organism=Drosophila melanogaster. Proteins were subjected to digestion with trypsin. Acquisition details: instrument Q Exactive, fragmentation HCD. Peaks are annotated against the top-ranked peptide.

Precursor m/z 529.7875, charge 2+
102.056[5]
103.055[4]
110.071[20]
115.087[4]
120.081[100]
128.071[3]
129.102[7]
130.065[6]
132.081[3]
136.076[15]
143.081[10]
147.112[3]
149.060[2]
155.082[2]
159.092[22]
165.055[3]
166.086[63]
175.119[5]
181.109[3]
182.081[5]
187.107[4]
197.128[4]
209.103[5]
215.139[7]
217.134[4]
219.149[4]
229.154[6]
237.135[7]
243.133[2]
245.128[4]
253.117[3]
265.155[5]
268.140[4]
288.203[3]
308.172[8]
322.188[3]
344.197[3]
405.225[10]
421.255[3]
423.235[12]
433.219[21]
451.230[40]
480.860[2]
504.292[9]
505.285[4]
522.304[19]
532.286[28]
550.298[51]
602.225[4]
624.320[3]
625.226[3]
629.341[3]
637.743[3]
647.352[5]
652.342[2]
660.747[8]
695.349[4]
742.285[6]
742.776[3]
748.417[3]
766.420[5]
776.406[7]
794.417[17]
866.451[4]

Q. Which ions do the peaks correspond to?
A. [(166.086, "y1"), (265.155, "y2"), (243.133, "b2"), (451.230, "b4"), (550.298, "b5"), (647.352, "b6"), (794.417, "b7"), (433.219, "b4-H2O"), (532.286, "b5-H2O"), (629.341, "b6-H2O"), (776.406, "b7-H2O"), (102.056, "a1"), (215.139, "a2"), (423.235, "a4"), (522.304, "a5"), (766.420, "a7"), (181.109, "int. AH-CO"), (197.128, "int. VP"), (209.103, "int. AH"), (217.134, "int. PF-CO"), (237.135, "int. HV"), (245.128, "int. PF"), (308.172, "int. AHV"), (322.188, "int. LAH"), (344.197, "int. VPF"), (405.225, "int. AHVP"), (421.255, "int. LAHV"), (110.071, "imm H"), (120.081, "imm F")]

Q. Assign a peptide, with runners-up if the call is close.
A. {"ELAHVPFVF": 0.99}